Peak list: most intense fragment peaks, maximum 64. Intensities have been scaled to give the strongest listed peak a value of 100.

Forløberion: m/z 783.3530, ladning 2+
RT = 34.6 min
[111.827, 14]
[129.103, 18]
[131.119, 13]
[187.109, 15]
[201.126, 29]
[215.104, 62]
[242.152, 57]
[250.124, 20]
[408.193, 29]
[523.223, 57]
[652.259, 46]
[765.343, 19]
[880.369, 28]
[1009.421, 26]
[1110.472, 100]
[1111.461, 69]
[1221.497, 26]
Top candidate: VDIQTEDLEDGTCK (confidence 99%)
Modifications: none; Elemental formula: C63H104N16O28S; Calculated mass: 1564.6927 Da; Explained intensity: 80%; Source protein: Filamin-B (Flnb, Q80X90); Position in protein: 2045-2058; Protein's organism: Mus musculus; Precursor neutral mass: 1564.691 Da; Stretches of unproven order: V1-D2, I3-Q4, G11-T12, C13-K14
Explained peaks:
[111.827, 14] = n/a
[129.103, 18] = y1-H2O+
[131.119, 13] = n/a
[187.109, 15] = a2+
[201.126, 29] = n/a
[215.104, 62] = b2+
[242.152, 57] = int. IQ
[250.124, 20] = y2+
[408.193, 29] = y4+
[523.223, 57] = y5+
[652.259, 46] = y6+
[765.343, 19] = y7+
[880.369, 28] = y8+
[1009.421, 26] = y9+
[1110.472, 100] = y10+
[1111.461, 69] = n/a
[1221.497, 26] = y11-NH3+

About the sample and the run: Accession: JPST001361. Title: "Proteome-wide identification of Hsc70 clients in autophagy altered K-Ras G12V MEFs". The sample is from Mus musculus. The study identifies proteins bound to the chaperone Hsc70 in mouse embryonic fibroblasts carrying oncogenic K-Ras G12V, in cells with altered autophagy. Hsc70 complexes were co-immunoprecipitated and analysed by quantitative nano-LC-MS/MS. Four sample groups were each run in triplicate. Sample conditions: strain: mouse embryonic fibroblasts, K-Ras G12V; material: cells; extract: Hsc70 co-immunoprecipitation. Digestion was done with trypsin. The experiment used Q Exactive as its mass spectrometer.